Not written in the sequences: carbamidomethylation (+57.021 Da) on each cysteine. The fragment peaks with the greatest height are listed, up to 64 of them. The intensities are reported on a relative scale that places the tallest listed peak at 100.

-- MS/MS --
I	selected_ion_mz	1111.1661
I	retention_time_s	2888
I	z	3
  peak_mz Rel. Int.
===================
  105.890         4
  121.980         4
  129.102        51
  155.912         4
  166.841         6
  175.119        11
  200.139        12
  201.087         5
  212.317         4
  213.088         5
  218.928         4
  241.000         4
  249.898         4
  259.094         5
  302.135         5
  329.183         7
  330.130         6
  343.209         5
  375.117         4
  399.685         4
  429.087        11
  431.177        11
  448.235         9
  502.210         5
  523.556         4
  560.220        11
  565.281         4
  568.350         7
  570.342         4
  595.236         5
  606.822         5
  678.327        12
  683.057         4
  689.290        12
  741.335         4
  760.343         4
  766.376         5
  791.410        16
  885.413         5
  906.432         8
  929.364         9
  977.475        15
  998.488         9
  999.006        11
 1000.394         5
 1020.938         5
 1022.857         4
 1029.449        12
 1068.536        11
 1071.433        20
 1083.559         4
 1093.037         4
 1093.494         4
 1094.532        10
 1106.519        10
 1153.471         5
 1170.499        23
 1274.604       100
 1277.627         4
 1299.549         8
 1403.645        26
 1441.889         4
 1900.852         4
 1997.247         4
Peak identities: 175.119 is y1, 448.235 is y3, 678.327 is y5, 791.410 is y6, 906.432 is y7, 977.475 is y8, 1106.519 is y9, 1274.604 is y11, 1403.645 is y12, 766.376 is y13++, 375.117 is b3, 929.364 is b8, 1000.394 is b9, 1071.433 is b10, 1170.499 is b11, 1299.549 is b12, 1029.449 is b19++, 1153.471 is b11-NH3, 1020.938 is b19-NH3++, 200.139 is int(AK), 201.087 is int(AE), 259.094 is int(EE), 302.135 is int(ETA), 329.183 is int(EAK), 330.130 is int(AEE), 431.177 is int(ETAE)
Peptide candidates: {"[Carbamyl]-SDEPARDDAAVETAEEAKEPAEADITELCR": "very high"}
Modifications: carbamylation on the N-terminus
Formula: C134H215N39O58S
Error: -0.9 ppm
Species: Homo sapiens
Measured neutral mass: 3330.476 Da

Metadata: The sample derives from Homo sapiens. Recorded for this sample: clinical group: histologically normal; time: adult; material: CD4+ T cells; extract: basic reversed-phase peptide fractionation; method: basic reversed-phase fractionation, LTQ Orbitrap Velos; fraction: 06. The proteins had been digested by trypsin. Which fragmentation method? HCD.